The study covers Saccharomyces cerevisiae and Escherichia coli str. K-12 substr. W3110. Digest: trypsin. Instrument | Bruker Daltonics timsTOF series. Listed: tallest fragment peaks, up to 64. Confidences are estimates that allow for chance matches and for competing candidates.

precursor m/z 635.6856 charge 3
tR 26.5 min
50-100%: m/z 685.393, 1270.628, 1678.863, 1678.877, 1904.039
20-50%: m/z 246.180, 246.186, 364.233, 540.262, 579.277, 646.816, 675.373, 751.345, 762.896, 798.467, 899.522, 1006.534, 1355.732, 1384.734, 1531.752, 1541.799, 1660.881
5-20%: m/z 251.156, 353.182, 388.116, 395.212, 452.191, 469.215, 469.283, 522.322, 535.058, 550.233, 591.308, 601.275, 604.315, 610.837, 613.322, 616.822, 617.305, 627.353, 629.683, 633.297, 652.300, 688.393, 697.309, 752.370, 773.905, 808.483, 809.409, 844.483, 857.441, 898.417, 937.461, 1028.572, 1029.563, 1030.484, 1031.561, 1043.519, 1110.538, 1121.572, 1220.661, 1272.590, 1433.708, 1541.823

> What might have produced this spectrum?
LIHQGEKAETLYYIVK
Confidence: very strong, 99%

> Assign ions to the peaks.
y2 = 246.180; b3 = 364.233; b7-NH3^2 = 395.212; HQGE internal = 452.191; y4 = 522.322; b11^2 = 610.837; prec-H2O^3 = 629.683; y5 = 685.393; y13-NH3^2 = 762.896; b13^2 = 773.905; y6 = 798.467; y7 = 899.522; b9 = 1006.534; y8 = 1028.572; b11 = 1220.661; y13 = 1541.823; y14-H2O = 1660.881; y14 = 1678.877

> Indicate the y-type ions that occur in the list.
y2, y4, y5, y6, y7, y8, y13 and y14.